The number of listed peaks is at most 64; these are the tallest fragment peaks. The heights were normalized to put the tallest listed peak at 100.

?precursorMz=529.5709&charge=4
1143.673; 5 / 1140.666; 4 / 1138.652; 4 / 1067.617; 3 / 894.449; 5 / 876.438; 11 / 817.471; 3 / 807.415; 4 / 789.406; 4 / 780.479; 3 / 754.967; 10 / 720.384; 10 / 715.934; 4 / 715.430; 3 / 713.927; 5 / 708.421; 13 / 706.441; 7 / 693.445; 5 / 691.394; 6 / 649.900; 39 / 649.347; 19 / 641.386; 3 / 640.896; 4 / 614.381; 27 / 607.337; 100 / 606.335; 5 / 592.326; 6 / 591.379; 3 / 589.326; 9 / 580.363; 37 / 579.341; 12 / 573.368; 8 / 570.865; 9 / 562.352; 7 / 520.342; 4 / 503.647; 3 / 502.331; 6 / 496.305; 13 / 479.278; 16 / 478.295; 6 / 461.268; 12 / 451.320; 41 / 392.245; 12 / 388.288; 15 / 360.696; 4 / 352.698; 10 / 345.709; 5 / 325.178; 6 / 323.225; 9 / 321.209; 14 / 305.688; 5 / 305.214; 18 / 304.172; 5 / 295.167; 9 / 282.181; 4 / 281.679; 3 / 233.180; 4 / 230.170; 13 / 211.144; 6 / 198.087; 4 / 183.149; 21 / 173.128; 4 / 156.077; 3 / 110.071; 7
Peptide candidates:
1. [+304.2071]-SSQPLASK[+304.2071]QEK[+304.2071], 0.99
Formula: C74[13C]21H162N18[15N]6O28
Error: +1.3 ppm
Share of listed intensity explained: 66%
Bond coverage: 10 of 10
Protein match: High mobility group protein HMG-I/HMG-Y (HMGA1, P17096)
Protein positions: 8-18
Organism: Homo sapiens
Measured neutral mass: 2114.254 Da
Order not shown by the fragments: none
Matched peaks: 183.149 (int PL-CO), 211.144 (int PL), 281.679 (y2-H2O 2+), 282.181 (int PLA), 305.214 (cleaved tag), 345.709 (y3-H2O 2+), 392.245 (b1), 451.320 (y1), 461.268 (b2-H2O), 479.278 (b2), 502.331 (int SK[+304.2071]-H2O), 503.647 (y8 3+), 520.342 (int SK[+304.2071]), 562.352 (y2-H2O), 570.865 (y4 2+), 573.368 (int ASK[+304.2071]-H2O), 579.341 (a3), 580.363 (y2), 589.326 (b3-H2O), 591.379 (int ASK[+304.2071]), 607.337 (b3), 614.381 (y5 2+), 640.896 (y6-H2O 2+), 641.386 (y6-NH3 2+), 649.900 (y6 2+), 691.394 (y3-NH3), 706.441 (y7 2+), 708.421 (y3), 754.967 (y8 2+), 817.471 (b5)

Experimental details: The sample material stems from Homo sapiens. Experimental condition: strain: SK-MEL-28; material: melanoma cells. The proteins underwent trypsin digestion. Fragmentation was carried out by HCD, with Orbitrap Exploris 480 as the instrument.